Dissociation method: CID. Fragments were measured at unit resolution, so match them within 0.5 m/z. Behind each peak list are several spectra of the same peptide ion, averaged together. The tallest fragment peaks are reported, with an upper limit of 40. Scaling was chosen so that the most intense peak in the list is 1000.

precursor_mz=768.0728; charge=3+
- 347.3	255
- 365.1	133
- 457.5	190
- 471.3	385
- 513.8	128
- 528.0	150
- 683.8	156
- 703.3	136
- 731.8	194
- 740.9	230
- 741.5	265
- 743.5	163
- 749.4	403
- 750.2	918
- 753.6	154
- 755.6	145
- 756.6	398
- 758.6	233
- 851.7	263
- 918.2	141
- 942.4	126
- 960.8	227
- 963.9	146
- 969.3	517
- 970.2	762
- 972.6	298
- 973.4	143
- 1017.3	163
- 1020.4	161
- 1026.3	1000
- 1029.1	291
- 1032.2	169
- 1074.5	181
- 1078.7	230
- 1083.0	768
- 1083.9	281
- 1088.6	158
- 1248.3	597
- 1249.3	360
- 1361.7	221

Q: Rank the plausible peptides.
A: HNLPIQTHISENTSEIELVK
Estimated probability: 99%

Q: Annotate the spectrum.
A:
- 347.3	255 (?)
- 365.1	133 (b_3+)
- 457.5	190 (?)
- 471.3	385 (b_8++)
- 513.8	128 (?)
- 528.0	150 (?)
- 683.8	156 (b_12-H2O++)
- 703.3	136 (b_6+)
- 731.8	194 (?)
- 740.9	230 (?)
- 741.5	265 (?)
- 743.5	163 (b_13++)
- 749.4	403 (?)
- 750.2	918 (y_13++)
- 753.6	154 (?)
- 755.6	145 (?)
- 756.6	398 (?)
- 758.6	233 (?)
- 851.7	263 (b_15++)
- 918.2	141 (y_8+)
- 942.4	126 (?)
- 960.8	227 (?)
- 963.9	146 (b_17-NH3++ or b_17-H2O++)
- 969.3	517 (y_17++)
- 970.2	762 (?)
- 972.6	298 (b_17++)
- 973.4	143 (?)
- 1017.3	163 (?)
- 1020.4	161 (b_18-NH3++ or b_18-H2O++)
- 1026.3	1000 (y_18++)
- 1029.1	291 (b_18++)
- 1032.2	169 (y_9+)
- 1074.5	181 (?)
- 1078.7	230 (b_19++)
- 1083.0	768 (y_19++)
- 1083.9	281 (?)
- 1088.6	158 (?)
- 1248.3	597 (y_11+)
- 1249.3	360 (y_11+ 13C)
- 1361.7	221 (y_12+)

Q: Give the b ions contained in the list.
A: b3, b6, b8, b13, b15, b17, b18 and b19.

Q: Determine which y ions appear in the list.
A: y8, y9, y11, y12, y13, y17, y18 and y19.